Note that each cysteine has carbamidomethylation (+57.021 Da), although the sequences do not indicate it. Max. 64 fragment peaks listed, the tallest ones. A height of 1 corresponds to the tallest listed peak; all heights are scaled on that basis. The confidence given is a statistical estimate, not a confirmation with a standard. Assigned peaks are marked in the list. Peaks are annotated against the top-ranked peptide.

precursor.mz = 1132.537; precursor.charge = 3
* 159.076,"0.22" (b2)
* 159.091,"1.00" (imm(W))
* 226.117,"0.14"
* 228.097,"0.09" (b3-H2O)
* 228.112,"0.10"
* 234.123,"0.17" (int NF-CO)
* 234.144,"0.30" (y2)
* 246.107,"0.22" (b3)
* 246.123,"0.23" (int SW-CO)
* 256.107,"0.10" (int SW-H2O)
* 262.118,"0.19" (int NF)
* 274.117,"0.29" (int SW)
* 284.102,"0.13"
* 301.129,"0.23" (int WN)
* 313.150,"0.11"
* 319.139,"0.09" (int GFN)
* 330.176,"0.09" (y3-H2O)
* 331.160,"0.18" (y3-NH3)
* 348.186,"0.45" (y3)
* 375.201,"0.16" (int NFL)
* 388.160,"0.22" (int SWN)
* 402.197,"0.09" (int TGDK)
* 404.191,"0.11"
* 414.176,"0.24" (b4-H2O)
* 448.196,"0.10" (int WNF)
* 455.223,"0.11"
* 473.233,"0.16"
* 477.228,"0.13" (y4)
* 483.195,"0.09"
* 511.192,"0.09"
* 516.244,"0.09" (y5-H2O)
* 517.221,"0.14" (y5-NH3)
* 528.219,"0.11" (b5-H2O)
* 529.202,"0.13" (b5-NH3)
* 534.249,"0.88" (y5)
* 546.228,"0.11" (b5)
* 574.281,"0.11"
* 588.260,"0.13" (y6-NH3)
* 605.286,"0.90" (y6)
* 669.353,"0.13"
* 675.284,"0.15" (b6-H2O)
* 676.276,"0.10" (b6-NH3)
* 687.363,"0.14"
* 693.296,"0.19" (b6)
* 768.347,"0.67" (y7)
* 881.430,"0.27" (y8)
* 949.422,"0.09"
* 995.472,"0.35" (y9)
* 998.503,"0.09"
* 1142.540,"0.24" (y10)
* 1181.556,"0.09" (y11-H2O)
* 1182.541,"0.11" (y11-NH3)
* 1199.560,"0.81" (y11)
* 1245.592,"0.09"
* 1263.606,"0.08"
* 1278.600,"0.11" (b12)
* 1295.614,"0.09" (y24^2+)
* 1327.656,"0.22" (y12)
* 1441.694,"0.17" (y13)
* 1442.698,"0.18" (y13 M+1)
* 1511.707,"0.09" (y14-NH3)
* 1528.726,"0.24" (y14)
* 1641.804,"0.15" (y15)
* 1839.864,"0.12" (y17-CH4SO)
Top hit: SASWNFLTGDKATIM(+15.99)DLSNKGFNLYAGENSK
How sure: confident, 99%
Theoretical neutral mass: 3394.6140 Da | Explained intensity: 87% | Backbone bonds with an ion: 20 of 30 | Source protein: Electron transport protein SCO1/SenC (Fjoh_1663, A5FJC0) | Protein positions: 143-173 | Measured neutral mass: 3394.589 Da | Residues whose order the peaks leave open: S1-A2, W4-N5, T8-A12, T13-D16, S30-K31

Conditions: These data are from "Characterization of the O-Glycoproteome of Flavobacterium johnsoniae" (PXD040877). In terms of species, the sample is from Flavobacterium johnsoniae UW101. Recorded for this sample: strain: UW101; material: soluble fraction; extract: SDS-PAGE gel bands, trypsin digest. Digestion was done with trypsin. The measurements were made on Orbitrap Fusion Lumos.